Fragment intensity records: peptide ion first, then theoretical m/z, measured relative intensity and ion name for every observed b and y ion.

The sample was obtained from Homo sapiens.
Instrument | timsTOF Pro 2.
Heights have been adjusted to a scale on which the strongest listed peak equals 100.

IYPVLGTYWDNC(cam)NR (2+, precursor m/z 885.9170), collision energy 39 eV
277.155   55 b2
473.276   50 b4
563.235   80 y4
586.360   30 b5
678.262   50 y5
744.429   23 b7
864.342   100 y6
1128.453   82 y8
1185.474   75 y9
1298.558   23 y10
1494.679   23 y12

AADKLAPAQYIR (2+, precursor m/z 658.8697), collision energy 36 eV
143.081   17 b2
386.203   21 b4
451.266   11 y3
499.287   39 b5
570.325   21 b6
650.362   5 y5
667.377   12 b7
738.414   5 b8
747.415   97 y6
818.452   100 y7
931.536   27 y8
1059.631   31 y9
1142.620   6 b11
1174.658   18 y10

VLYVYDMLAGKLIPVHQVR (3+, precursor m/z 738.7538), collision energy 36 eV
213.160   24 b2
368.217   53 y6^2
376.223   88 b3
402.246   67 y3
539.305   81 y4
545.348   37 y9^2
573.859   29 y10^2
627.334   12 b11^2
638.355   43 b5
638.373   42 y5
665.919   23 y12^2
735.426   71 y6
753.382   21 b6
838.478   10 b15^2
848.510   21 y7
870.485   38 y15^2
884.422   10 b7
920.019   58 y16^2
961.594   33 y8
1001.551   100 y17^2
1058.093   12 y18^2
1068.543   10 b9
1089.689   23 y9
1146.711   10 y10
1217.748   31 y11
1253.660   12 b11
1366.744   66 b12